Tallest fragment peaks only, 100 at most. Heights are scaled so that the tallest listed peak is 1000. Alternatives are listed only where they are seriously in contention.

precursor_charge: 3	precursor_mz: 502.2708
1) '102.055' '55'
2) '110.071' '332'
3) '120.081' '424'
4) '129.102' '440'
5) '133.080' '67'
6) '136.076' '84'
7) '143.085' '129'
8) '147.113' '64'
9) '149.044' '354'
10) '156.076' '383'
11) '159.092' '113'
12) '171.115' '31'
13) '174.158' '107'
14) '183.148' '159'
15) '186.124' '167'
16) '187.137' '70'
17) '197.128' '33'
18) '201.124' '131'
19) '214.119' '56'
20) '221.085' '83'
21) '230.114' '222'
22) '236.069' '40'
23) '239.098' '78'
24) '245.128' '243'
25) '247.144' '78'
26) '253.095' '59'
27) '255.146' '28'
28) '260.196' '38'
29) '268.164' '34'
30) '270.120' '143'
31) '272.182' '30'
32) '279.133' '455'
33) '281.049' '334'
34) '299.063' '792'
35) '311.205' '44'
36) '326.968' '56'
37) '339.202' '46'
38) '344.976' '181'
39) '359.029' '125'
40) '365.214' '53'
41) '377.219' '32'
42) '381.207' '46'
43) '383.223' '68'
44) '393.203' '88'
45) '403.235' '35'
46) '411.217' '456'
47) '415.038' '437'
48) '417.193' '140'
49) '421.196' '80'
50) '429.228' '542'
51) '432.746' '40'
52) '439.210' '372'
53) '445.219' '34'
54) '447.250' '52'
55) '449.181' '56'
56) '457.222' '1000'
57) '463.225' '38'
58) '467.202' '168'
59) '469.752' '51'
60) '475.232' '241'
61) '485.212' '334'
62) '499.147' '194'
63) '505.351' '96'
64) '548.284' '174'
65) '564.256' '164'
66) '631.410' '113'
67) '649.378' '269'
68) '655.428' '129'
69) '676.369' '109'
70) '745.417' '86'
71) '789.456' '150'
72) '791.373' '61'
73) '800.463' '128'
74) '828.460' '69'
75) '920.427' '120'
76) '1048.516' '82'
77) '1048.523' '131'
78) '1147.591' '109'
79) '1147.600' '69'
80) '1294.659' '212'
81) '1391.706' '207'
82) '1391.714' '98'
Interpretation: IPFVKENLFFNH
Probability: 99%
Formula: C74H105N17O17; Calculated monoisotopic mass: 1503.7874 Da; Precursor mass error: +2.1 ppm; Matched intensity: 20%; Backbone bonds with an ion: 10 of 11; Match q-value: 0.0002; Precursor neutral mass: 1503.791 Da
Assigned peaks: y(1) at 156.076; y(2) at 270.120; y(3) at 417.193; y(4) at 564.256; y(7) at 920.427; y(8) at 1048.523; y(9) at 1147.591; y(10) at 1294.659; y(11) at 1391.714; b(7) at 828.460; y(2)-NH3 at 253.095; a(2) at 183.148; a(7) at 800.463; immonium E at 102.055; immonium H at 110.071; immonium F at 120.081

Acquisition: The digestion used trypsin.